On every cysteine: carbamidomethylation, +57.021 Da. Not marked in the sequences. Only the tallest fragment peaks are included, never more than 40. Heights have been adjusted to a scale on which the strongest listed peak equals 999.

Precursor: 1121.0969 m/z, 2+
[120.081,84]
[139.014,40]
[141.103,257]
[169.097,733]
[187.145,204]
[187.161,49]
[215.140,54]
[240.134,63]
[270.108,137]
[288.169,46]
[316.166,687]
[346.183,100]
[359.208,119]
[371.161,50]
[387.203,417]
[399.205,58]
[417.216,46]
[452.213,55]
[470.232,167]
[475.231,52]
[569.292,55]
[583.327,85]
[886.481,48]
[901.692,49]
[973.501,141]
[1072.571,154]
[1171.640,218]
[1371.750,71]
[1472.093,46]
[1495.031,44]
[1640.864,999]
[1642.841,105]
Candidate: TIPAFAPGDTVVVSVNVVEGNR
Confidence in the match: 0.90
Modifications: none; Chemical formula: C99H161N27O32; Precursor mass error: -0.4 ppm; Bonds covered: 9 of 21; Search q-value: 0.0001; Protein match: Large ribosomal subunit protein bL19 (rplS, Q0KD78); Species: Cupriavidus necator; Precursor neutral mass: 2240.179 Da; Order not fixed by the main ion series: T1-I2, P3-A6, P7-D9, T10-V11, V15-V18, G20-R22
Annotated peaks: 1640.86 -> y16; 169.10 -> internal PA; 316.17 -> internal PAF; 387.20 -> internal PAFA; 141.10 -> internal PA-CO; 1171.64 -> y11; 187.15 -> a2; 1072.57 -> y10; 973.50 -> y9; 270.11 -> internal PGD; 346.18 -> y3; 583.33 -> b6-H2O; 120.08 -> Imm-F; 1371.75 -> y13; 569.29 -> internal PGDTVV; 215.14 -> b2; 475.23 -> y4; 886.48 -> y8

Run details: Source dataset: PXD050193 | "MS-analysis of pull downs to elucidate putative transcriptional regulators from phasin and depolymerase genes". The analysed material came from Cupriavidus necator H16. The sample: strain: Re2058/pCB113 (derived from H16); material: promoter pull-down eluate from crude protein extract; medium: mineral salts medium with canola oil and urea; treatment: promoter DNA pull-down. The digest was prepared with trypsin. Data acquired on Q Exactive HF. The peak lists were processed by MaxQuant, which moves fragments of known charge to their 1+ m/z.